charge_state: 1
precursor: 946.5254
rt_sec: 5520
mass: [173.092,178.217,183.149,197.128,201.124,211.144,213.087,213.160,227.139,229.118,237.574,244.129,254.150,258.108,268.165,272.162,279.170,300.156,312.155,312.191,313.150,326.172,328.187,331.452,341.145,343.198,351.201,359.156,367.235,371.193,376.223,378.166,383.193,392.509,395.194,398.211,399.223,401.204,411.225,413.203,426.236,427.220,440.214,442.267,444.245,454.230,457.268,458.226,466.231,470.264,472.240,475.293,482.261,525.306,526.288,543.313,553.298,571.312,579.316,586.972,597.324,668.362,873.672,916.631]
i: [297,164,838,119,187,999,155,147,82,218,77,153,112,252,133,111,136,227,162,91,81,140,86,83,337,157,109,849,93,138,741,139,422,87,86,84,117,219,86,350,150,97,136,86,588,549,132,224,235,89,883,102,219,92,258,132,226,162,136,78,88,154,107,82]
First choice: TAADLVPIF
Certainty: high, 98%
Could also be: none in contention
Calculated monoisotopic mass: 945.5171 Da | Error: +1.0 ppm | Matched intensity: 44% | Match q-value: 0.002 | Protein's organism: Homo sapiens
Fragment matches: 173.092 -> b2, 244.129 -> b3, 258.108 -> internal AAD, 279.170 -> y2, 300.156 -> internal ADL, 328.187 -> internal DLV, 341.145 -> b4-H2O, 359.156 -> b4, 371.193 -> internal AADL, 376.223 -> y3, 399.223 -> internal ADLV, 444.245 -> a5, 454.230 -> b5-H2O, 472.240 -> b5, 475.293 -> y4, 543.313 -> a6, 553.298 -> b6-H2O, 571.312 -> b6, 668.362 -> b7

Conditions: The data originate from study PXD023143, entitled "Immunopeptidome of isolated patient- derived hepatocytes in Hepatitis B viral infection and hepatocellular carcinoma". The sample originates from Homo sapiens. Recorded for this sample: extract: HLA-I bound peptides (immunoprecipitation). Digestion protocol: none (no protease). The measurements used Orbitrap Fusion Lumos as the mass spectrometer and HCD for fragmentation.